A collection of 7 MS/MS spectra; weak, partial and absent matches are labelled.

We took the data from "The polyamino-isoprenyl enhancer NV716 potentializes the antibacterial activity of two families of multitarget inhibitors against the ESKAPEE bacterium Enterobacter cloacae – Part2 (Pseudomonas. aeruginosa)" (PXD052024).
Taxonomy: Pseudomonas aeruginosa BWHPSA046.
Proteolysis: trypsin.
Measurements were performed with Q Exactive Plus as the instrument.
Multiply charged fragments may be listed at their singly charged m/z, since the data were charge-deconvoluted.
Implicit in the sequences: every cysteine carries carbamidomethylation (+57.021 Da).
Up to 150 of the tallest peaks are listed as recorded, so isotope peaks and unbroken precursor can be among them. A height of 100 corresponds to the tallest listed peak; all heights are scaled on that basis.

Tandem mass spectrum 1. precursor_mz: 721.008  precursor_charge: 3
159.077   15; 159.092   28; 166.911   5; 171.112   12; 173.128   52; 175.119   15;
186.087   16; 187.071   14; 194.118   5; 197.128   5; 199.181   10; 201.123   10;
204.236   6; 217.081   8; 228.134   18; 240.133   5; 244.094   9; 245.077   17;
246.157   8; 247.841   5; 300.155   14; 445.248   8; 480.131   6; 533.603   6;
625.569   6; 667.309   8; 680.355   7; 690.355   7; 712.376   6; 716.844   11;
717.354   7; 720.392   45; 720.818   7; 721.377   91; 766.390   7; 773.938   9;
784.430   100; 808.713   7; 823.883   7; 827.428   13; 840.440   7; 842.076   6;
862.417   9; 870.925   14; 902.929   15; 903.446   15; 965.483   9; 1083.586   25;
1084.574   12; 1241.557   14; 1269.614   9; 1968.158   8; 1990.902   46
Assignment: GIGEGTDVVDKEM[+15.9949]YTFLDR - fairly high
Labelled peaks:
  175.12 y1
  667.31 y10^2
  716.84 y11^2
  766.39 y12^2
  823.88 y13^2
  902.93 y15^2
  1990.90 y17
  171.11 b2
  228.13 b3
  1269.61 y10-CH4SO
  870.93 y15-CH4SO^2
  244.09 internal-GEG
  300.16 internal-IGE

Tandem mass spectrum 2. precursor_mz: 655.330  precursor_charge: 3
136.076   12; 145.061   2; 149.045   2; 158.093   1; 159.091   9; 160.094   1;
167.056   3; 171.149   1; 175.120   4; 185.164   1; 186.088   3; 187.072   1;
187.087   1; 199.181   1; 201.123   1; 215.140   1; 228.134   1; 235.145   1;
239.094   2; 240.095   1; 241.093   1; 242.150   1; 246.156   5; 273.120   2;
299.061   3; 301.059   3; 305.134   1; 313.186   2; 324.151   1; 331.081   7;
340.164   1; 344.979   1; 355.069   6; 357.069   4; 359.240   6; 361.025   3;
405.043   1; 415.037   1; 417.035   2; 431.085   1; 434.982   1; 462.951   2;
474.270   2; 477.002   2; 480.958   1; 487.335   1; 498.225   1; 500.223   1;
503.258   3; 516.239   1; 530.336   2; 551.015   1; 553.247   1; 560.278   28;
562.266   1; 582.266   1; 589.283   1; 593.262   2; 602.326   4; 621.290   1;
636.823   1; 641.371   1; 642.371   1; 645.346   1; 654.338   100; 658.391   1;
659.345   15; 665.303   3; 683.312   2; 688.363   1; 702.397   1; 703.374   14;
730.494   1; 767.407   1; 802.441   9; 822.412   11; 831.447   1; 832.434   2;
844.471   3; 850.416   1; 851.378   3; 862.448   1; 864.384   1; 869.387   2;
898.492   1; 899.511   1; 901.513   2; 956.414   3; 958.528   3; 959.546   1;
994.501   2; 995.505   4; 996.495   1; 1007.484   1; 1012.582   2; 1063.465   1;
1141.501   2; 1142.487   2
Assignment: ANDTEYGLAAGVVTQDLAR - high
Labelled peaks:
  175.12 y1
  246.16 y2
  359.24 y3
  474.27 y4
  602.33 y5
  703.37 y6
  802.44 y7
  901.51 y8
  958.53 y9
  832.43 y16^2
  186.09 b2
  864.38 b8
  1063.47 b11
  158.09 a2
  273.12 a3
  228.13 internal-AGV
  242.15 internal-GLA
  313.19 internal-GLAA
  136.08 imm. Y

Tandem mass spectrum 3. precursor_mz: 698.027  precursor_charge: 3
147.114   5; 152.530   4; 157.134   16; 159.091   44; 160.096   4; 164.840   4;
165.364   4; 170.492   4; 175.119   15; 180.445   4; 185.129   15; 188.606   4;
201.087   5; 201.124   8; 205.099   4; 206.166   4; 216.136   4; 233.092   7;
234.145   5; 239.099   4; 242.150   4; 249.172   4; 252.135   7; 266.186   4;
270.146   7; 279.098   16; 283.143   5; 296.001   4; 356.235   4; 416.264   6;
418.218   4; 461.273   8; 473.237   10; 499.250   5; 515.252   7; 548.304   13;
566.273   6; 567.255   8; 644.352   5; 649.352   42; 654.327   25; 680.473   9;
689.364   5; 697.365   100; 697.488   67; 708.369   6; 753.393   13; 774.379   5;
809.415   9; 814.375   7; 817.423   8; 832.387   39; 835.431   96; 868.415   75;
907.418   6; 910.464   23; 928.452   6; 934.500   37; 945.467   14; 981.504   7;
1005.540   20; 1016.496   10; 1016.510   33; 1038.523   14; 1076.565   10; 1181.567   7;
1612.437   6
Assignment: IANDTPYGLAAAVWTSNLSK - high
Labelled peaks:
  147.11 y1
  234.15 y2
  461.27 y4
  548.30 y5
  649.35 y6
  835.43 y7
  418.22 y7^2
  934.50 y8
  1005.54 y9
  1076.57 y10
  185.13 b2
  515.25 b5
  832.39 b8
  945.47 b9
  1016.51 b10
  216.14 y2-H2O
  817.42 y7-H2O
  814.38 b8-H2O
  928.45 b9-NH3
  157.13 a2
  201.12 internal-LS
  242.15 internal-GLA
  159.09 imm. W
  160.10 imm. W M+1

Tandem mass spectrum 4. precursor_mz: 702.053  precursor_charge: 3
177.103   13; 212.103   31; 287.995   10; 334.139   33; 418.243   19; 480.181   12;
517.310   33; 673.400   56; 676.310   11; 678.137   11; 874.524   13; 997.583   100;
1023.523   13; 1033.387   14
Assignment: VADYPFTTLVPNLGVVSVGR - low
Labelled peaks:
  418.24 y4
  517.31 y5
  673.40 y7
  997.58 y10
  212.10 internal-PN

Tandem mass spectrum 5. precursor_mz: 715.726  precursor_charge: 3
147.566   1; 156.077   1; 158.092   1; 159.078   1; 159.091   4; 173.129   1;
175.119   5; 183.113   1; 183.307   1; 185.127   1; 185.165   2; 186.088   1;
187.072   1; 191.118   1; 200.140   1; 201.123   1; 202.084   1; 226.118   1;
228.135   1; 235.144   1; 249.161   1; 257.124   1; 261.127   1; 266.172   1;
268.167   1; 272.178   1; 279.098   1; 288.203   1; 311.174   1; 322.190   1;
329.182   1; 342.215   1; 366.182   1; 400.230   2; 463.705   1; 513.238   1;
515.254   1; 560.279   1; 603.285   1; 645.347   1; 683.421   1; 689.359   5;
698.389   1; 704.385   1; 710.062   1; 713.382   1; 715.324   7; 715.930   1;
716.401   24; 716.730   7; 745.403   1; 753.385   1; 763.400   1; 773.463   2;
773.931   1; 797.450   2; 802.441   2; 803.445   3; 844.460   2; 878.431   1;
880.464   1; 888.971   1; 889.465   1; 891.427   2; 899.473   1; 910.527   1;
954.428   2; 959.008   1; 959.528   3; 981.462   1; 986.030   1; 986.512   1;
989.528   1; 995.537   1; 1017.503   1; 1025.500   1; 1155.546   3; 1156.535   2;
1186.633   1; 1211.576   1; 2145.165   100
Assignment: VLRDDVVIFEGELESLRR - low
Labelled peaks:
  175.12 y1
  266.17 y4^2
  773.46 y6
  959.53 y8
  773.93 y13^2
  698.39 b6
  797.45 b7
  910.53 b8
  986.03 b17^2
  158.09 y1-NH3
  899.47 b16-NH3^2
  185.17 a2
  2145.17 prec

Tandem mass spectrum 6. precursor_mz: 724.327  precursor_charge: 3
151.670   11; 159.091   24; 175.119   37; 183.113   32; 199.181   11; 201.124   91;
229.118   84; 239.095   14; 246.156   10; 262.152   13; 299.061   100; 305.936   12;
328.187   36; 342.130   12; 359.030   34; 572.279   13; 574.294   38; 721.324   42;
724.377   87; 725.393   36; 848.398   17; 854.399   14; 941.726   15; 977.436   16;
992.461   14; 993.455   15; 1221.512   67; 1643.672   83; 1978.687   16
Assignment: VEVVTPEDYM[+15.9949]GDVM[+15.9949]GDLNR - fairly high
Labelled peaks:
  175.12 y1
  574.29 y5
  721.32 y6
  1643.67 y14
  229.12 b2
  328.19 b3
  201.12 a2
  342.13 internal-PED

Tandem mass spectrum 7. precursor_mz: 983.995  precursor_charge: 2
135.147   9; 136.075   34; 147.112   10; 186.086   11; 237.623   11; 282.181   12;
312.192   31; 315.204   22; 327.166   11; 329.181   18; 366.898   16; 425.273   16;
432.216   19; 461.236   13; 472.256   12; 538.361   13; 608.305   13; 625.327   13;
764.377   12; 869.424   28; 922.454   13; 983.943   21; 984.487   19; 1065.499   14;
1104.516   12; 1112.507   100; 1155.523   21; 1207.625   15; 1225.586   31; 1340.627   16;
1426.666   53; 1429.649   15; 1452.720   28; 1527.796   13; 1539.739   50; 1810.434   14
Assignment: VSIQSGAVIGGEGFGFANEK - fairly high
Labelled peaks:
  147.11 y1
  461.24 y4
  608.31 y5
  869.42 y8
  1112.51 y11
  1225.59 y12
  1452.72 y15
  1539.74 y16
  282.18 b3-H2O
  625.33 b7-H2O
  186.09 internal-AN
  329.18 internal-SIQ